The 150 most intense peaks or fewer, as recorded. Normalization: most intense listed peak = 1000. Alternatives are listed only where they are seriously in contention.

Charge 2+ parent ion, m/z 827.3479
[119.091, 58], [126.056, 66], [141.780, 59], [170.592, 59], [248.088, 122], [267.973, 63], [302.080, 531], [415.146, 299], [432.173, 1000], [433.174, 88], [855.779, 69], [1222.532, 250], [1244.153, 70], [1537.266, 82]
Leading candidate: M[Oxidation]KEEEAATQSTPSND
Probability correct: 0.60
Measured neutral mass: 1652.681 Da
Assignments: 432.173 = y4 | 415.146 = y4-NH3 | 1222.532 = b11 | 248.088 = y2 | 433.174 = y4 13C

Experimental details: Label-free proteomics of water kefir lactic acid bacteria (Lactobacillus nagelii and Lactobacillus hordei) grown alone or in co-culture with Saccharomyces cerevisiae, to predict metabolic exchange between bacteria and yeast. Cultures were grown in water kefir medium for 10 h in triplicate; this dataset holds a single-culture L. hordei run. Conditions of this sample: organism: Liquorilactobacillus hordei; strain: TMW 1.1822; material: whole culture cells; treatment: none (single culture); time: 10 hour; medium: water kefir medium. Enzyme: trypsin. Spectra were recorded on Q Exactive HF using HCD fragmentation.